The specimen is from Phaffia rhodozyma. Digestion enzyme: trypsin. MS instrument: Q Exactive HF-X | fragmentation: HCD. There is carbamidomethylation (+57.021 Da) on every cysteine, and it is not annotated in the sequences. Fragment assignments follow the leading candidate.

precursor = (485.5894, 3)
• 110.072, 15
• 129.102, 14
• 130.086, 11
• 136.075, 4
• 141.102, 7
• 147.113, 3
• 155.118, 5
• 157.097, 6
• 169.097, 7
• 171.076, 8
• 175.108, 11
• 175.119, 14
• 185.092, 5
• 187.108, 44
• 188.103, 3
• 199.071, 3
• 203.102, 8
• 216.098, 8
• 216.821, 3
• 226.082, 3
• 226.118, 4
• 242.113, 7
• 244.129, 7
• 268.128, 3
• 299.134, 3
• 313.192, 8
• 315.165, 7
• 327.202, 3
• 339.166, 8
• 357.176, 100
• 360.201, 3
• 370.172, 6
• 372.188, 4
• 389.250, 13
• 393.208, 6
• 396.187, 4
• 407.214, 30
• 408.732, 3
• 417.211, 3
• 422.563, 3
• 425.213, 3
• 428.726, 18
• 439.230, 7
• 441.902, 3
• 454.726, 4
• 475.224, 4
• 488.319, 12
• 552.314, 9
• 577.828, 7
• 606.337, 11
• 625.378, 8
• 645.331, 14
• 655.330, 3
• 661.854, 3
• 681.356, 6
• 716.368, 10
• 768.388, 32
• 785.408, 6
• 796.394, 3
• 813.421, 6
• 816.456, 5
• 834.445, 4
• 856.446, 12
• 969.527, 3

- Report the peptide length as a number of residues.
  It contains 11 residues.

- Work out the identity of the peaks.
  {"175.119": "y1 +R", "389.250": "y3 +TI", "488.319": "y4 +V", "625.378": "y5 +H", "313.192": "y5^2", "785.408": "y6 +C", "393.208": "y6^2", "856.446": "y7 +A", "428.726": "y7^2", "969.527": "y8 +I", "606.337": "y9^2 +K[GG]", "768.388": "y6-NH3", "661.854": "y10-H2O^2", "226.082": "b2-H2O", "216.098": "a2", "110.072": "imm H"}

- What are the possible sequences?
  {"NEK[GG]IACHVTIR": 0.99}

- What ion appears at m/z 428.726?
  The ion y7^2 gives the peak at m/z 428.726; it corresponds to the last 7 residues (ACHVTIR), charge 2+.

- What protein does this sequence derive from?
  60s ribosomal protein l11 (A0A0F7SPJ2), residues 69 to 79.